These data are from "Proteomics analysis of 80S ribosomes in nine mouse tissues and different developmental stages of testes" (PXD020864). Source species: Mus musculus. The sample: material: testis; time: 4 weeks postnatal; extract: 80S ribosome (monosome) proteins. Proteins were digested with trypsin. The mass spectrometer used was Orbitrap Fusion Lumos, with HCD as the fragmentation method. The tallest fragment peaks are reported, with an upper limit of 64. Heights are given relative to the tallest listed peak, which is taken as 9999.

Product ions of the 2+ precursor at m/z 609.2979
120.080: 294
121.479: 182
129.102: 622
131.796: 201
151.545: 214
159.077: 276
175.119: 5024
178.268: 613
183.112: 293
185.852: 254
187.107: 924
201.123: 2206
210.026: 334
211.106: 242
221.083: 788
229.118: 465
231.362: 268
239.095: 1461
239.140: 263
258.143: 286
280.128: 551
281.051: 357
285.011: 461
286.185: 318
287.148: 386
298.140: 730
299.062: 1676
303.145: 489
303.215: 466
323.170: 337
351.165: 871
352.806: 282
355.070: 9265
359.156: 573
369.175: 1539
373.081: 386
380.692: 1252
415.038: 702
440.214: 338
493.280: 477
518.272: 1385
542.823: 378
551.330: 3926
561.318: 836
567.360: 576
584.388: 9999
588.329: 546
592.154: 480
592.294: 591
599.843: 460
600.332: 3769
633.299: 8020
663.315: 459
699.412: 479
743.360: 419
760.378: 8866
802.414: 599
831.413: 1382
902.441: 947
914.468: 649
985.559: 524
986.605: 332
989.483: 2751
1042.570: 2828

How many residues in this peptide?
Its length is 12 residues.

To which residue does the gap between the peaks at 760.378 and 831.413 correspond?
Difference 71.035, in line with alanine (A) (residue mass 71.037).

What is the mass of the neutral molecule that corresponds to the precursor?
It comes to 1216.581 Da, via (m/z − 1.00728) × 2.

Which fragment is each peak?
* 175.119 = y1 +R
* 760.378 = y7
* 380.692 = y7^2
* 831.413 = y8 +A
* 989.483 = y10 +SA
* 229.118 = b2 +EV
* 211.106 = b2-18
* 298.140 = b3-18
* 369.175 = b4-18
* 440.214 = b5-18
* 201.123 = a2
* 258.143 = internal VSA

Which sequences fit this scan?
EVSAAPAIC[+57.0215]SGR (prob. 0.99)

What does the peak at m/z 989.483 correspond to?
The signal at m/z 989.483 is annotated y10: the last 10 residues (SAAPAICSGR), charge 1+.

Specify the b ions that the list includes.
b2.

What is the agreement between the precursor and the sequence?
Calc. m/z 609.3008, error -4.7 ppm.

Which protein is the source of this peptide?
1700074P13Rik protein (Prss59, Q9D9G7), residues 203 to 214.